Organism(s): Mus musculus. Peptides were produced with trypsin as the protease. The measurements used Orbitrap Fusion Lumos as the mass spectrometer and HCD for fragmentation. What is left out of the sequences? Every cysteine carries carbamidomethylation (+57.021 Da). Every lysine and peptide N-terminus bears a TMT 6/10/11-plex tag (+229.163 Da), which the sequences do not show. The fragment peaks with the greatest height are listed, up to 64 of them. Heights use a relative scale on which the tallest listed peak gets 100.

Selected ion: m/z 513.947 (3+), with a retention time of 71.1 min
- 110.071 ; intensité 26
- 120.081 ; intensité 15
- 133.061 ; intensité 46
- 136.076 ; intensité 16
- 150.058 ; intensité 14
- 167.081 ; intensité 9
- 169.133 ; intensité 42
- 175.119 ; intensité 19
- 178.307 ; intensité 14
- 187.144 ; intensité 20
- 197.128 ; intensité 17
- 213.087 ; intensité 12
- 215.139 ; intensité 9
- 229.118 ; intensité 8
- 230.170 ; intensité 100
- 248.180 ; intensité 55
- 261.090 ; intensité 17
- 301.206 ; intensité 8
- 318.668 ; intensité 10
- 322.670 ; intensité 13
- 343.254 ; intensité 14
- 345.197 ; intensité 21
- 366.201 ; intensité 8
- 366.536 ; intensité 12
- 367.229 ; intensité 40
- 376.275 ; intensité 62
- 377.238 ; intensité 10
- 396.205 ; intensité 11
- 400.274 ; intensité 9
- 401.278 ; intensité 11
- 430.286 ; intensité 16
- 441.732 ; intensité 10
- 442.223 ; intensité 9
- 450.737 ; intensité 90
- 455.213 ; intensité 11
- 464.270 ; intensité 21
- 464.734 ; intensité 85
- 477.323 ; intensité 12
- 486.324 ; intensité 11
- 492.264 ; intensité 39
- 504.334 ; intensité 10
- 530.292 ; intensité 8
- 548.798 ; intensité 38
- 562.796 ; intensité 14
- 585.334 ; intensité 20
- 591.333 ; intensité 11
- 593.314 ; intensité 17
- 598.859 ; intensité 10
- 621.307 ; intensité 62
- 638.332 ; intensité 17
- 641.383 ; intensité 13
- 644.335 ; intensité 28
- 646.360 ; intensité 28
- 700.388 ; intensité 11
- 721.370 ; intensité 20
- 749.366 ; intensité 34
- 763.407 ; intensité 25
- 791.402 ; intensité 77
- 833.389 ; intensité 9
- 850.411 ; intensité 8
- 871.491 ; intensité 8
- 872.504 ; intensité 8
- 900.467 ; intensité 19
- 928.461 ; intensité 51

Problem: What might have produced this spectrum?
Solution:
1. HYNFHPVIGLN (near certain)

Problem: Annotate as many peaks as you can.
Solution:
| m/z | ion |
|---|---|
| 230.17 | cleaved tag |
| 464.73 | b5(2+) |
| 791.40 | b4 |
| 928.46 | b5 |
| 133.06 | y1 |
| 367.23 | b1 |
| 644.34 | b3 |
| 110.07 | Imm-H |
| 763.41 | a4 |
| 900.47 | a5 |
| 136.08 | Imm-Y |
| 120.08 | Imm-F |
| 562.80 | b7(2+) |
| 322.67 | b3(2+) |
| 396.21 | b4(2+) |
| 530.29 | b2 |
| 229.12 | y2-17 |

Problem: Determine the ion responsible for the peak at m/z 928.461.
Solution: The ion observed at m/z 928.461 is b5. It represents the first 5 residues (HYNFH), charge 1+.

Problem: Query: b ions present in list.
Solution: b1, b2, b3, b4, b5 and b7.